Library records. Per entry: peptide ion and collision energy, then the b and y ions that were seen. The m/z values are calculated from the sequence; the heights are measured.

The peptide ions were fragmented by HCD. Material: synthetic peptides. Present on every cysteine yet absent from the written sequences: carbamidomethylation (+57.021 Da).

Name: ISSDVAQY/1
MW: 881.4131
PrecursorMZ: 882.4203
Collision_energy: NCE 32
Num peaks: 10
182.081 9 y1
201.123 45 b2
288.155 5 b3
310.140 30 y2
381.177 13 y3
403.182 100 b4
480.245 2 y4
502.251 35 b5
573.288 23 b6
701.346 9 b7

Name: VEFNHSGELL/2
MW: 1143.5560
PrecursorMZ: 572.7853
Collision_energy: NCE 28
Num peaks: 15
132.102 31 y1
229.118 31 b2
245.186 21 y2
374.229 1 y3
450.696 11 b8++
507.238 6 b9++
627.289 4 b5
655.341 4 y6
714.321 5 b6
769.384 4 y7
771.342 7 b7
900.385 100 b8
916.452 37 y8
1013.469 44 b9
1045.495 15 y9

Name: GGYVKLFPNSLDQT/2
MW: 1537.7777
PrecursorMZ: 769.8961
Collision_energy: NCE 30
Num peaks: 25
115.050 1 b2
120.066 4 y1
248.124 23 y2
278.114 47 b3
363.151 11 y3
377.182 32 b4
431.745 4 b8++
476.235 2 y4
488.766 5 b9++
505.277 9 b5
532.282 12 b10++
563.267 2 y5
618.361 52 b6
646.338 2 b12++
677.310 2 y6
765.429 100 b7
774.363 46 y7
862.482 4 b8
921.431 8 y8
976.525 9 b9
1063.557 16 b10
1162.610 6 y10
1176.641 11 b11
1261.679 2 y11
1291.668 15 b12

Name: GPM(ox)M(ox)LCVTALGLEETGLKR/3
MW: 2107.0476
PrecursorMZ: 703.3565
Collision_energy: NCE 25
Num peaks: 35
155.081 100 b2
175.119 15 y1
287.687 9 y5++
302.117 9 b3
303.214 6 y2
352.208 6 y6++
416.730 9 y7++
449.152 15 b4
473.272 12 y8++
473.319 18 y4
501.783 36 y9++
558.325 21 y10++
562.236 21 b5
574.367 27 y5
593.843 18 y11++
644.367 21 y12++
693.901 24 y13++
722.267 12 b6
773.917 85 y14++
821.335 12 b7
830.459 61 y15++
832.452 70 y7
903.976 70 y16++
922.383 9 b8
945.536 21 y8
977.494 55 y17++
993.420 36 b9
1002.558 97 y9
1106.504 12 b10
1115.642 18 y10
1163.526 21 b11
1186.679 12 y11
1276.610 6 b12
1287.727 9 y12
1386.795 3 y13

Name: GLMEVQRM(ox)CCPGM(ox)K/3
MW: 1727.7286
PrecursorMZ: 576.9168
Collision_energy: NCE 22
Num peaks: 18
147.113 1 y1
171.113 14 b2
302.153 6 b3
407.716 2 b7++
431.196 5 b4
448.222 6 y4
481.233 1 b8++
530.264 4 b5
536.214 11 y8++
561.249 1 b9++
600.243 22 y9++
608.253 1 y5
641.264 2 b10++
649.777 34 y10++
658.323 1 b6
714.299 61 y11++
768.284 2 y6
779.819 100 y12++

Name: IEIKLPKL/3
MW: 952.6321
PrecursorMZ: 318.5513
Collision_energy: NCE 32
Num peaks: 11
132.102 24 y1
179.128 3 y3++
243.134 32 b2
260.197 46 y2
299.718 4 y5++
356.260 3 y6++
357.250 100 y3
411.776 3 b7++
470.334 18 y4
484.313 23 b4
598.429 14 y5

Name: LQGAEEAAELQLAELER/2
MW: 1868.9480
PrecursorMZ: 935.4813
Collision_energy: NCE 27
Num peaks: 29
175.119 15 y1
242.150 49 b2
299.171 27 b3
304.162 12 y2
370.208 16 b4
417.246 21 y3
499.251 12 b5
546.288 30 y4
617.325 45 y5
628.294 12 b6
699.331 17 b7
730.409 41 y6
770.368 13 b8
814.910 2 y15++
858.468 64 y7
878.939 8 y16++
899.411 19 b9
971.552 68 y8
1012.495 13 b10
1100.595 75 y9
1140.553 7 b11
1171.632 100 y10
1242.669 81 y11
1253.637 7 b12
1324.674 4 b13
1371.711 52 y12
1500.754 45 y13
1571.791 11 y14
1628.813 81 y15

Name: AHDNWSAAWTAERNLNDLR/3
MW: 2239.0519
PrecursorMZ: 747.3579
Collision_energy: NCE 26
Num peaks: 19
175.119 3 y1
209.103 61 b2
288.203 70 y2
324.130 16 b3
438.173 8 b4
450.754 2 y7++
601.318 2 y10++
624.253 9 b5
694.357 3 y11++
711.284 2 b6
729.876 5 y12++
765.395 9 y13++
782.322 2 b7
808.911 34 y14++
853.359 3 b8
901.950 17 y15++
958.972 30 y16++
976.935 38 b17++
1016.485 100 y17++

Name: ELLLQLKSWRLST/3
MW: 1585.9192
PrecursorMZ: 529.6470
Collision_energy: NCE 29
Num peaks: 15
120.066 3 y1
207.098 1 y2
243.134 8 b2
439.248 10 y7++
476.283 3 y4
495.790 19 y8++
559.819 50 y9++
616.362 100 y10++
662.362 5 y5
672.904 65 y11++
729.446 4 y12++
749.394 20 y6
877.489 8 y7
990.573 5 y8
1118.632 1 y9

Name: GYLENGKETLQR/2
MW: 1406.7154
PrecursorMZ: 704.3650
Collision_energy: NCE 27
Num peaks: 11
175.119 14 y1
221.092 43 b2
334.176 43 b3
473.259 29 y8++
517.309 29 y4
537.781 43 y9++
594.323 100 y10++
646.352 43 y5
831.468 57 y7
945.511 57 y8
1074.554 43 y9

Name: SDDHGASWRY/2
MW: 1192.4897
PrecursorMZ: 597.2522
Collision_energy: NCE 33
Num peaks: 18
182.081 2 y1
203.066 6 b2
318.093 2 b3
338.182 3 y2
438.709 42 y7++
455.152 13 b4
496.223 20 y8++
506.715 13 b9++
512.174 10 b5
524.262 5 y3
553.736 7 y9++
583.211 6 b6
611.294 17 y4
670.243 3 b7
682.331 20 y5
739.352 100 y6
876.411 9 y7
991.438 3 y8